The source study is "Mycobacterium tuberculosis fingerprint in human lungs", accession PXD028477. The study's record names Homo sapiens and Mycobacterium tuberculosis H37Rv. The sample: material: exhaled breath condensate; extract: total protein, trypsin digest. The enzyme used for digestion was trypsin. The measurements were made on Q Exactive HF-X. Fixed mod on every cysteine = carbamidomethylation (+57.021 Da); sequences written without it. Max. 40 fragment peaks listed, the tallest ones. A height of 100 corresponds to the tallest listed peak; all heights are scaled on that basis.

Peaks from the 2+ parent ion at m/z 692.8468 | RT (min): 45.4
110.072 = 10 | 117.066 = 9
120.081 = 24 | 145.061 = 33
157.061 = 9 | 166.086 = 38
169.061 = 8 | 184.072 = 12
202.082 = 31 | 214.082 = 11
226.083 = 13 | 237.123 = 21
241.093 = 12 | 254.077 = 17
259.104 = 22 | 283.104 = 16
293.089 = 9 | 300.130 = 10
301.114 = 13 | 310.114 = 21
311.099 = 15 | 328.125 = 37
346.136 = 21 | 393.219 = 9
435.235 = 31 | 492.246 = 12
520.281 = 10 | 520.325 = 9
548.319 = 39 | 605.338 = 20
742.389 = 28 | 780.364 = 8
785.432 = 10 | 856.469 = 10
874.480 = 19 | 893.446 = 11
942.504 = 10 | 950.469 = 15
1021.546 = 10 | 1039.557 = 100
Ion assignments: y(1) +F at 166.086 | y(2) +A at 237.123 | y(5) +GPT at 492.246 | y(7) +HI at 742.389 | y(9) +TV at 942.504 | y(10) +P at 1039.557 | y(10)^2 at 520.281 | b(2) +SG at 145.061 | b(3) +G at 202.082 | b(4) +G at 259.104 | b(5) +S at 346.136 | b(9) at 780.364 | b(10) +I at 893.446 | b(11) +G at 950.469 | y(10)-H2O at 1021.546 | b(3)-H2O at 184.072 | b(4)-H2O at 241.093 | b(5)-H2O at 328.125 | a(2) at 117.066 | PTVH internal at 435.235 | PTVHI internal at 548.319 | PTVHIG internal at 605.338 | imm. H at 110.072 | imm. F at 120.081
Shortlist:
* SGGGSPTVHIGPTAF | very high
Error: +0.6 ppm
Measured neutral mass: 1383.679 Da
Cleavage: one end was not made by the enzyme